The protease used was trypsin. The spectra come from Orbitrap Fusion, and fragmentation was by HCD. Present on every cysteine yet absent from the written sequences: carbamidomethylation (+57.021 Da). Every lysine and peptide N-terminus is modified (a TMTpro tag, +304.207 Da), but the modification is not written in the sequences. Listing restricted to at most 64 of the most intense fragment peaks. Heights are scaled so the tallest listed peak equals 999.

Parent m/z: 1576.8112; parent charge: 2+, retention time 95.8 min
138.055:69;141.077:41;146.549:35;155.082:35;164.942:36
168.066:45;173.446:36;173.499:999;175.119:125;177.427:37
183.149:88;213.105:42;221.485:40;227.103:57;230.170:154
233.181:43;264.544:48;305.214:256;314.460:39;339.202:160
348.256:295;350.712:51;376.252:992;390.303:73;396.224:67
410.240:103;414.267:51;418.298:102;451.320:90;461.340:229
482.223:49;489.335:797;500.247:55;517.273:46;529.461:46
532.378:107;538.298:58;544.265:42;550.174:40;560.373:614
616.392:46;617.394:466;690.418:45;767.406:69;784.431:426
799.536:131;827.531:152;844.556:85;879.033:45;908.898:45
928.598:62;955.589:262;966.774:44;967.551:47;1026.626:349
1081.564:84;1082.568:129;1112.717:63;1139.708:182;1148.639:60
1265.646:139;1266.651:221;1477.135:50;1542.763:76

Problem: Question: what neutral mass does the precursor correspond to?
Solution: That works out to 3151.608 Da: (m/z − 1.00728) × 2.

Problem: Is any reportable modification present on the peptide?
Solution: No, none to report.

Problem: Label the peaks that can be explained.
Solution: 155.082 [internal-GP], 175.119 [y1+], 227.103 [internal-PE], 305.214 [intact tag], 339.202 [internal-PLQ], 348.256 [a1+], 376.252 [b1+], 396.224 [internal-GPLQ], 410.240 [internal-PLQA], 461.340 [a2+], 482.223 [internal-PSPAE], 489.335 [b2+], 500.247 [y4-NH3+], 517.273 [y4+], 532.378 [a3+], 560.373 [b3+], 617.394 [b4+], 767.406 [y7-NH3+], 784.431 [y7+], 799.536 [a6+], 827.531 [b6+], 955.589 [b7+], 1026.626 [b8+], 1081.564 [y10+], 1139.708 [b9+], 1265.646 [y12+]

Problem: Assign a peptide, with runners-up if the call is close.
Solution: ALAGPLQAIPEMDFEPSPAEPLGNVER - 99%

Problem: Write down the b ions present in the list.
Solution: b1, b2, b3, b4, b6, b7, b8 and b9.

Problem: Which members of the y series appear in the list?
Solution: y1, y4, y7, y10 and y12.

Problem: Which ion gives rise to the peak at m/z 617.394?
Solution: m/z 617.394: b4+, the first 4 residues (ALAG), charge 1+.